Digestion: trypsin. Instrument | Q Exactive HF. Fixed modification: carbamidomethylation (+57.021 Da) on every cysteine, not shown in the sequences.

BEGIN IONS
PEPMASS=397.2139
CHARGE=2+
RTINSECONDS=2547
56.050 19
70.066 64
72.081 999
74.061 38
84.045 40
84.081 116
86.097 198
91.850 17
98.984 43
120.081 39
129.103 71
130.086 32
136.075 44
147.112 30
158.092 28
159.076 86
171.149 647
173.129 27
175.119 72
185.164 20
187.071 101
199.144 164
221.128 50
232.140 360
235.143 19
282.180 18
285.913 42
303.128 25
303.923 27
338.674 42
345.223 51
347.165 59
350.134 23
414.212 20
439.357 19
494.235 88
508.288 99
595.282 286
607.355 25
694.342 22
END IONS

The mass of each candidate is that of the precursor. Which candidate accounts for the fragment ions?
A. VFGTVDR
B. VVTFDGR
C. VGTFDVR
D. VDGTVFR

The peptide is VVTFDGR (B). Matches (b and y ions) = 2 for A, 6 for B, 2 for C and 2 for D.

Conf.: very strong
Peak annotations:
ion	m/z
imm V	72.081
imm T	74.061
imm F	120.081
y(1)-NH3+	158.092
a(2)+	171.149
y(1)+	175.119
b(2)+	199.144
y(2)+	232.140
b(3)-H2O+	282.180
y(6)-H2O++	338.674
y(3)+	347.165
y(4)+	494.235
y(5)+	595.282